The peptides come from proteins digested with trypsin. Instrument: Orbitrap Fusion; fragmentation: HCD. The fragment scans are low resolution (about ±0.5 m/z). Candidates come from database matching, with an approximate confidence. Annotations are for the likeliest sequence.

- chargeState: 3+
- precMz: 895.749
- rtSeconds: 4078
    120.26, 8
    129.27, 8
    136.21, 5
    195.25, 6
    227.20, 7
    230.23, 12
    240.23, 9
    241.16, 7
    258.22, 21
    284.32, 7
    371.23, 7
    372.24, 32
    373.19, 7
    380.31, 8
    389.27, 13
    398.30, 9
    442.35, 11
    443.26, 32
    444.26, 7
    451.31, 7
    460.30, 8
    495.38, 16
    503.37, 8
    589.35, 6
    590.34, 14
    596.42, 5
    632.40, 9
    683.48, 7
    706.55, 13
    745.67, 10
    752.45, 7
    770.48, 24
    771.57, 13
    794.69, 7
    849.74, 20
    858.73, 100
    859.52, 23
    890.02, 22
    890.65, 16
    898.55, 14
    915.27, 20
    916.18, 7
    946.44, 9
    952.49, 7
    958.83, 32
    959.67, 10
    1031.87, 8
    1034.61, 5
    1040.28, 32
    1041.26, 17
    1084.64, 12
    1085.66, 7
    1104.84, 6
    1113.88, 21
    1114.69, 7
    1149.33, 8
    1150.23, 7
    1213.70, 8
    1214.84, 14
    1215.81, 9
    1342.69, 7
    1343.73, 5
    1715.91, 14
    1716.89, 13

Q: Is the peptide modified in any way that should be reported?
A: No.

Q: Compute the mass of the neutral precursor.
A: 2684.225 Da; that is (m/z − 1.00728) times 3.

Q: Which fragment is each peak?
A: 120.26 = Imm-F, 129.27 = y(1)-H2O, 136.21 = Imm-Y, 195.25 = b(3) 2+, 230.23 = a(2), 240.23 = b(2)-H2O, 258.22 = b(2), 284.32 = y(2), 371.23 = b(3)-H2O, 372.24 = b(3)-NH3, 373.19 = b(3)-NH3 isotope, 380.31 = y(3)-H2O, 389.27 = b(3), 398.30 = y(3), 442.35 = b(4)-H2O or y(11)-H2O 3+, 443.26 = b(4)-NH3, 444.26 = b(4)-NH3 isotope, 460.30 = b(4), 495.38 = y(4), 589.35 = b(5)-H2O, 590.34 = b(5)-NH3, 596.42 = y(5), 683.48 = y(6), 745.67 = y(12) 2+, 770.48 = y(7), 771.57 = y(7) isotope, 849.74 = y(14)-H2O 2+, 858.73 = y(14) 2+, 890.02 = p-H2O 3+, 898.55 = y(8), 915.27 = y(15) 2+, 952.49 = b(8)-H2O, 958.83 = y(16) 2+ or b(15) 2+, 1040.28 = y(17) 2+, 1084.64 = y(9), 1085.66 = y(9) isotope, 1104.84 = y(18)-H2O 2+, 1113.88 = y(18) 2+, 1149.33 = y(19) 2+, 1213.70 = y(10), 1214.84 = y(20) 2+, 1342.69 = y(11), 1343.73 = b(11), 1715.91 = y(14), 1716.89 = y(14) isotope

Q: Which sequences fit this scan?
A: QEMAFYSLPEFEEWKSSTPNHK
Certainty: 0.99

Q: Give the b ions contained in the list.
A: b2, b3, b4 and b11.